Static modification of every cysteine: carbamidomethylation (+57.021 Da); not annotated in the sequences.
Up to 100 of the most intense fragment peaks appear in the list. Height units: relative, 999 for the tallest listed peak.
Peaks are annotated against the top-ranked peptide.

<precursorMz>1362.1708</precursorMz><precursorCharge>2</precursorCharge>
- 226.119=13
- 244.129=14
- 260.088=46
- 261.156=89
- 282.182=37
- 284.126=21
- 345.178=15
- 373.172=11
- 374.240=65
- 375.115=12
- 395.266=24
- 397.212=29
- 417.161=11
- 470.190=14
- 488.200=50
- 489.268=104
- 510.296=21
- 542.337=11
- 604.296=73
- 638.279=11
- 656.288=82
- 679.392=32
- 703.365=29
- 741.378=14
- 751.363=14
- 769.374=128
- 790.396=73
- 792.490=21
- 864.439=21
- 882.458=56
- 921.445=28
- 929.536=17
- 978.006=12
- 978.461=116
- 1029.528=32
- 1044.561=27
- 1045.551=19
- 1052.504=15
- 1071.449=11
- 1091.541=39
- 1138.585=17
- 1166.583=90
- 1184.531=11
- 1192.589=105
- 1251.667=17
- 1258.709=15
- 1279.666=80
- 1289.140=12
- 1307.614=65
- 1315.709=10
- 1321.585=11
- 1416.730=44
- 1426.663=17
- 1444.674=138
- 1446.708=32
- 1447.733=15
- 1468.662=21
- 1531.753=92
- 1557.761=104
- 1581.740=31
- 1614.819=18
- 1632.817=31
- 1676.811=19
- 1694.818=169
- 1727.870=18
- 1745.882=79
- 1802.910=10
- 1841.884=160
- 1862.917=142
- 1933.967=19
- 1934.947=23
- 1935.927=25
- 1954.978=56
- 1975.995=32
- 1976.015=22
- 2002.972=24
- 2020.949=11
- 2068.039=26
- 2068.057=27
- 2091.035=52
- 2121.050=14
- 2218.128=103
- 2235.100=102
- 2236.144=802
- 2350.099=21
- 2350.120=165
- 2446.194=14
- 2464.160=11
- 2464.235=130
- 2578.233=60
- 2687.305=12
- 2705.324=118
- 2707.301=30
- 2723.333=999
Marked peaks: 261.156 y2 +NK, 374.240 y3 +I, 489.268 y4 +D, 604.296 y5 +D, 703.365 y6 +V, 790.396 y7 +S, 921.445 y8 +M, 978.461 y9 +G, 1091.541 y10 +L, 1192.589 y11 +T, 1307.614 y12 +D, 1444.674 y13 +H, 1557.761 y14 +L, 1694.818 y15 +H, 1841.884 y16 +F, 1954.978 y17 +I, 2068.057 y18 +I, 2236.144 y20 +PA, 2464.235 y22 +ID, 260.088 b3 +SGD, 373.172 b4 +I, 488.200 b5 +D, 656.288 b7 +PA, 769.374 b8 +I, 882.458 b9 +I, 1029.528 b10 +F, 1166.583 b11 +H, 1279.666 b12 +L, 1416.730 b13 +H, 1531.753 b14 +D, 1632.817 b15 +T, 1745.882 b16 +L, 1802.910 b17 +G, 1933.967 b18 +M, 2235.100 b21 +SVD, 2350.099 b22 +D, 244.129 y2-17, 1426.663 y13-18, 1676.811 y15-18, 2218.128 y20-18, 470.190 b5-18, 638.279 b7-18, 751.363 b8-18, 864.439 b9-18, 1727.870 b16-18, 2002.972 b19-18, 345.178 a4, 741.378 a8, 1138.585 a11, 1251.667 a12, 2723.333 prec, 282.182 internal-PAI, 284.126 internal-DPA, 395.266 internal-PAII, 417.161 internal-SVDD, 542.337 internal-PAIIF, 679.392 internal-PAIIFH
ID: SGDIDPAIIFHLHDTLGMSVDDINK
Match probability: 99%
Not ruled out: none
Modifications: none
Precursor error: -0.1 ppm
Explained intensity: 81%
Bond coverage: 20 of 24
Source protein: Acetate kinase (ackA, A0ABD0BSG2)
Position in protein: 244-268
Measured neutral mass: 2722.327 Da

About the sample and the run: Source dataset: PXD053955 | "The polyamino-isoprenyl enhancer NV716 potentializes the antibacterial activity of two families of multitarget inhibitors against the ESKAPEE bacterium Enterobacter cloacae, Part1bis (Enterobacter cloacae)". The biological source of the sample is Enterobacter cloacae. Conditions of this sample: strain: ATCC 23355; material: cell lysate; extract: streptavidin enrichment of click-labelled proteins. The proteins underwent trypsin digestion. The mass spectrometer was Q Exactive Plus. Processing: isotope clusters collapsed and converted to charge 1; other peaks left as measured.